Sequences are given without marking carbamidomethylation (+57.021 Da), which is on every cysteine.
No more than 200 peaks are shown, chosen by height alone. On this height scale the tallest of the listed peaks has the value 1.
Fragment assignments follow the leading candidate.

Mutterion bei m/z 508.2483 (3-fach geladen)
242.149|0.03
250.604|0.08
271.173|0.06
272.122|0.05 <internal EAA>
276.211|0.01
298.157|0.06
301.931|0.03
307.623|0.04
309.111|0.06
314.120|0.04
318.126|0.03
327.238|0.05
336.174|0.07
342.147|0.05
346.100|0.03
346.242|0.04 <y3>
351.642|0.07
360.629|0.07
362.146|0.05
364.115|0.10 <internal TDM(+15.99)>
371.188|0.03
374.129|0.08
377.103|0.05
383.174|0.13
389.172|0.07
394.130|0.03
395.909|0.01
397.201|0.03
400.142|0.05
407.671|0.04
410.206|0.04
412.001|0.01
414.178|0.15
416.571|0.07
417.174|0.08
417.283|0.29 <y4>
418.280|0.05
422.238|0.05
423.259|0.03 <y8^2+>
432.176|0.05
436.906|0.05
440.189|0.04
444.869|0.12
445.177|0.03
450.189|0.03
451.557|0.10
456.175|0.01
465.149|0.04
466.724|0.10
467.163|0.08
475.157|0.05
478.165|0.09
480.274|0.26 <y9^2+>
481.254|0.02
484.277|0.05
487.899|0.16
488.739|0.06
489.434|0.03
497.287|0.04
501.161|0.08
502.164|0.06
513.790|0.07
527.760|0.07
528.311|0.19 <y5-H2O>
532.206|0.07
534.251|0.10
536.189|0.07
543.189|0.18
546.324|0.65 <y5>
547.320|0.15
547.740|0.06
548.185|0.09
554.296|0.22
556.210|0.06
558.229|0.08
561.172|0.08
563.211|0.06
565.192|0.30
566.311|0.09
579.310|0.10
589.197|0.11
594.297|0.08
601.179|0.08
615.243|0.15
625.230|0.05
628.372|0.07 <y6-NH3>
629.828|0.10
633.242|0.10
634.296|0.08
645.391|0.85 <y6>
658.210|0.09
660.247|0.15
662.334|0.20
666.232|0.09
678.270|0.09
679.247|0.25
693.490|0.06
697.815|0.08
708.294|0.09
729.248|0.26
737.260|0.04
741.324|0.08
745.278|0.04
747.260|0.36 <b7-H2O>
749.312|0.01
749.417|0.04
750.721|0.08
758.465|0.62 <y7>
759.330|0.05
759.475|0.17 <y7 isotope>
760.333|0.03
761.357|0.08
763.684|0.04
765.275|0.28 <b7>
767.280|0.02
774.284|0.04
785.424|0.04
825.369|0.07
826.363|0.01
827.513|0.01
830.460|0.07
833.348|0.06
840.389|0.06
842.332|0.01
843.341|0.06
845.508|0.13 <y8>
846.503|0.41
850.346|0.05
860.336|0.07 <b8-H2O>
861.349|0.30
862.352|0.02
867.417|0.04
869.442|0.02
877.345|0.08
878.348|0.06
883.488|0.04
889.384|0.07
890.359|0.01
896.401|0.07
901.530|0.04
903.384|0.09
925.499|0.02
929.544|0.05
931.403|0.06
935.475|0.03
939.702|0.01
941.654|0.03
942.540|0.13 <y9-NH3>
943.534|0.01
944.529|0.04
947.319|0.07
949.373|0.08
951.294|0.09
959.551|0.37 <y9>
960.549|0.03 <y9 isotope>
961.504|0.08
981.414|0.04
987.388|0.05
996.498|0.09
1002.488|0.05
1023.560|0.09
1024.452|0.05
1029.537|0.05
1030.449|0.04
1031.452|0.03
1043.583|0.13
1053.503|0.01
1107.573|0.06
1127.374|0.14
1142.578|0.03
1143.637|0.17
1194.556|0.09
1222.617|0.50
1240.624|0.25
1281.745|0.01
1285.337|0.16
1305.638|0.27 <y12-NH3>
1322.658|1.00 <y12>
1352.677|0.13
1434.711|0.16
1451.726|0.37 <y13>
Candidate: AETDM(+15.99)NSLVEAAKK - 0.99
Matched intensity: 34%
Bonds covered: 9 of 13
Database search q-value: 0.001
Neutral mass: 1521.723 Da
Residues the ladder does not order: T3-M5, A12-K14

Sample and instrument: The digesting enzyme was trypsin. Instrument used: timsTOF Pro.